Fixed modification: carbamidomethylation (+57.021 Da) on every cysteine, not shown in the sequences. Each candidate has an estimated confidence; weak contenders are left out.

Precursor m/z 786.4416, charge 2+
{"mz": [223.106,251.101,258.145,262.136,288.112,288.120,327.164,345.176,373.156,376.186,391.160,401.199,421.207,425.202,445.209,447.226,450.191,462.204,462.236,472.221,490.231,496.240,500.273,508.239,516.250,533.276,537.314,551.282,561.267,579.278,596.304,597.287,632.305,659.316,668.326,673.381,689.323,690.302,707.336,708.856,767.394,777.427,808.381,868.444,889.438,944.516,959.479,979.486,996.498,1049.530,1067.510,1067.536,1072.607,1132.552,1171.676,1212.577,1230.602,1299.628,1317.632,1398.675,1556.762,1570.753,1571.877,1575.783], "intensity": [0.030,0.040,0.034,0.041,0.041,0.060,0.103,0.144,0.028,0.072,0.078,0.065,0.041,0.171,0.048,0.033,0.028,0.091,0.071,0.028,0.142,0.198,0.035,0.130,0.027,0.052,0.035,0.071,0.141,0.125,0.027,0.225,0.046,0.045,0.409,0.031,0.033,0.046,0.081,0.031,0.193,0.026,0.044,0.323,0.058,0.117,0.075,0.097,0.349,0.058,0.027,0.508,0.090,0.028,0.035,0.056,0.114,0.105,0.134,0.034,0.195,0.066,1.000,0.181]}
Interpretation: TGEIVKGDVLLGSQR
Probability: 90%
Modifications: none; Chemical formula: C67H118N20O23; Matched intensity: 21%; Cleavages seen: 5 of 14; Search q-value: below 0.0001; Source protein: Zinc-dependent metalloprotease, MMP subfamily 2 (CCNA_03467, A0A0H3CF07); Location: 379-393; Organism: Caulobacter vibrioides; Observed mass: 1570.869 Da; Order taken from the database: T1-E3, G7-L11, G12-R15
Fragment annotation:
- 288.120: b3
- 401.199: b4
- 447.226: y4
- 500.273: b5
- 777.427: precursor-H2O++
- 944.516: y9
- 1072.607: y10
- 1171.676: y11
- 1571.877: precursor

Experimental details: Sample source (organism): Caulobacter vibrioides NA1000. The study examines how Caulobacter vibrioides delivers copper to its aa3-type and cbb3-type cytochrome c oxidases, including the roles of the FixI ATPase, the PccA chaperone, CtaG and the outer membrane receptor TccA. Label-free proteomics compared whole-cell proteomes of wild type and Cu-trafficking or oxidase mutants, and of cells grown aerobically or microaerobically in PYE medium. Conditions of this sample: strain: NA1000; material: whole cells. The enzyme used for digestion was trypsin. The peptides were measured on timsTOF Pro.